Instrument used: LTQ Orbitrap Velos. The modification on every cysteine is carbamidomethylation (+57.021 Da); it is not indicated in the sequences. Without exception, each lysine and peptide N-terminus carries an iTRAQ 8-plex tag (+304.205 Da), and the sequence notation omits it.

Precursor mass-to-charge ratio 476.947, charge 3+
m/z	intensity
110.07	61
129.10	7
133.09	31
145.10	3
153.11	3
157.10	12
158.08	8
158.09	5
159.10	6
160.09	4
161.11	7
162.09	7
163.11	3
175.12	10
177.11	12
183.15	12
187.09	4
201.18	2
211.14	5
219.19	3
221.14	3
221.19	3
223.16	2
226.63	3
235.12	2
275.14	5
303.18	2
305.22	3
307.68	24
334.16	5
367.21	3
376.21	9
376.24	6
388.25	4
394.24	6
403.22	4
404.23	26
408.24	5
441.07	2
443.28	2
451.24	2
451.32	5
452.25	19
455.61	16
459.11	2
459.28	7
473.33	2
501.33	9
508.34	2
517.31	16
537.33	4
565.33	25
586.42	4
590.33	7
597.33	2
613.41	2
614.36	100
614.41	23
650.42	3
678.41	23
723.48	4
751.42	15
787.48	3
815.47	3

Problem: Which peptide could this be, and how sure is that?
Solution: M(+15.99)ILHPLTAGR [secure, 99%]

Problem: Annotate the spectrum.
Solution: 110.07: immonium H, 158.09: y1-NH3, 175.12: y1, 183.15: internal PL-CO, 211.14: internal PL, 235.12: internal HP, 303.18: y3, 305.22: whole tag, 307.68: y6(2+), 367.21: y7-H2O(2+), 376.21: y7(2+), 404.23: y4, 408.24: b4(2+), 452.25: b1, 455.61: parent-CH4SO(3+), 501.33: b2-CH4SO, 517.31: y5, 537.33: a2, 565.33: b2, 597.33: y6-NH3, 614.36: y6, 614.41: b3-CH4SO, 650.42: a3, 678.41: b3, 751.42: y7, 787.48: a4, 815.47: b4

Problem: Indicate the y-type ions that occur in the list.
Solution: y1, y3, y4, y5, y6 and y7.

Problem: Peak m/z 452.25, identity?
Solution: m/z 452.25 is due to b1, that is, the first residue (M), charge 1+.

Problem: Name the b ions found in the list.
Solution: b1, b2, b3 and b4.